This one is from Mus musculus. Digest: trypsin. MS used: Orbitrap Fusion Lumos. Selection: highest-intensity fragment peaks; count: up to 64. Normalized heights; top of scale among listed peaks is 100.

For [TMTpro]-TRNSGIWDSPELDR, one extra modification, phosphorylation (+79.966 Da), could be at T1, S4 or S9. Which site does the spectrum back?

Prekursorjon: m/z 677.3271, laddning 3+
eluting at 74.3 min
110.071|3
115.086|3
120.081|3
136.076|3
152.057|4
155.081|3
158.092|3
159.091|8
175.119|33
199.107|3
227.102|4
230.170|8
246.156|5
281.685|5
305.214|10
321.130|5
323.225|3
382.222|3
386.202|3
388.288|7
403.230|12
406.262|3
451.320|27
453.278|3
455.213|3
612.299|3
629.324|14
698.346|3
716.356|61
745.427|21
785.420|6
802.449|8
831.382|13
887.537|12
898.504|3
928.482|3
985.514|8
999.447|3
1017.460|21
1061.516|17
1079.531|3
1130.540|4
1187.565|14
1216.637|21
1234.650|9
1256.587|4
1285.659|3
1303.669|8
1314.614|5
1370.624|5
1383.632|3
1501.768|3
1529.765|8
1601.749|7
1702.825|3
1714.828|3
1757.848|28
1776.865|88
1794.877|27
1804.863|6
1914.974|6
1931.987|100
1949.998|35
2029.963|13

For b2²⁺ at 281.685 and b1 at 406.262, S4 gives a match and placement on T1 gives none. The fragment evidence, y6 at 716.356, y8 at 1017.460 and y10 at 1187.565, agrees with S4 but not with S9. It sits on S4: [TMTpro]-TRNS[Phospho]GIWDSPELDR.

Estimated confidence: confident
Explained peaks:
* 175.12 = y1
* 403.23 = y3
* 629.32 = y5
* 716.36 = y6
* 831.38 = y7
* 1017.46 = y8
* 1130.54 = y9
* 1187.57 = y10
* 406.26 = b1
* 281.69 = b2²⁺
* 1314.61 = b8
* 158.09 = y1-NH3
* 386.20 = y3-NH3
* 612.30 = y5-NH3
* 698.35 = y6-H2O
* 999.45 = y8-H2O
* 1256.59 = y11-H3PO4
* 1370.62 = y12-H3PO4
* 745.43 = b4-H3PO4
* 802.45 = b5-H3PO4
* 1216.64 = b8-H3PO4
* 1303.67 = b9-H3PO4
* 1383.63 = b9-H2O
* 1529.77 = b11-H3PO4
* 2029.96 = precursor
* 199.11 = int PE-CO
* 227.10 = int PE
* 455.21 = int PELD
* 159.09 = immonium W
* 305.21 = intact tag